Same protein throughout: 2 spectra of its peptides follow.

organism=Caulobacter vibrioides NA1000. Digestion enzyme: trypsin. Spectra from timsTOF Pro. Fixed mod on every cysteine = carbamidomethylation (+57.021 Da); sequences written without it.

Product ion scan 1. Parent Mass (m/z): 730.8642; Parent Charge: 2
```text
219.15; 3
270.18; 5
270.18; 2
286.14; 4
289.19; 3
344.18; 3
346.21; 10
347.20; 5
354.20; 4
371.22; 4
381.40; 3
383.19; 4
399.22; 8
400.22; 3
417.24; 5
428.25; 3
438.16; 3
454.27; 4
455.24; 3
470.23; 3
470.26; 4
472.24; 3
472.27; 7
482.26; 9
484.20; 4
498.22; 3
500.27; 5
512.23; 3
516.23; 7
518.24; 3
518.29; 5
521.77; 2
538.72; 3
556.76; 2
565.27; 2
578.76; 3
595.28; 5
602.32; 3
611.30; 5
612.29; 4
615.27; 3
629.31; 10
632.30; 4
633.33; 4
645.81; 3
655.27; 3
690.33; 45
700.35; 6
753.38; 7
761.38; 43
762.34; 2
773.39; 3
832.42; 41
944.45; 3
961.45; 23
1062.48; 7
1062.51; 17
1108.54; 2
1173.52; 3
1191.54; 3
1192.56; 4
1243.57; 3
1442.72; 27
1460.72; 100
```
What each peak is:
289.19 y3
346.21 y4
417.24 y5
518.29 y6
633.33 y7
690.33 y8
761.38 y9
832.42 y10
961.45 y11
1062.51 y12
1191.54 y13
645.81 y14++
270.18 b3
399.22 b4
500.27 b5
629.31 b6
700.35 b7
1243.57 b14
400.22 y5-NH3
944.45 y11-NH3
1173.52 y13-H2O
482.26 b5-H2O
611.30 b6-H2O
753.38 b8-H2O
472.27 a5
1460.72 precursor
286.14 internal-GVE
Proposed peptide: LGVETEAAGDTAGAAK
ID confidence: 0.99
Not ruled out: -

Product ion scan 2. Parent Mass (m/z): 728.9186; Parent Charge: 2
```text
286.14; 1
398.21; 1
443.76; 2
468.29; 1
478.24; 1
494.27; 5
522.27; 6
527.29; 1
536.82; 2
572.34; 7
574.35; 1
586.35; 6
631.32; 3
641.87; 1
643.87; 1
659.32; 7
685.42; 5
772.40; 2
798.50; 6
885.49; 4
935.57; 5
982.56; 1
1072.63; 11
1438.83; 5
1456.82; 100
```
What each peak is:
572.34 y6
685.42 y7
798.50 y8
935.57 y9
468.29 y9++
1072.63 y10
536.82 y10++
586.35 y11++
643.87 y12++
286.14 b3
522.27 b5
659.32 b6
772.40 b7
885.49 b8
982.56 b9
527.29 b10++
494.27 a5
1456.82 precursor
Proposed peptide: VADVHHLLPASGLK
ID confidence: 0.99
Not ruled out: -

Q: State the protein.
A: prephenate dehydratase (CCNA_03028, A0A0H3CAK0).

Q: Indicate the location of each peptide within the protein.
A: VADVHHLLPASGLK (63-76), LGVETEAAGDTAGAAK (120-135).

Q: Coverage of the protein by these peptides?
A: 30 of 283 amino acid residues (11%).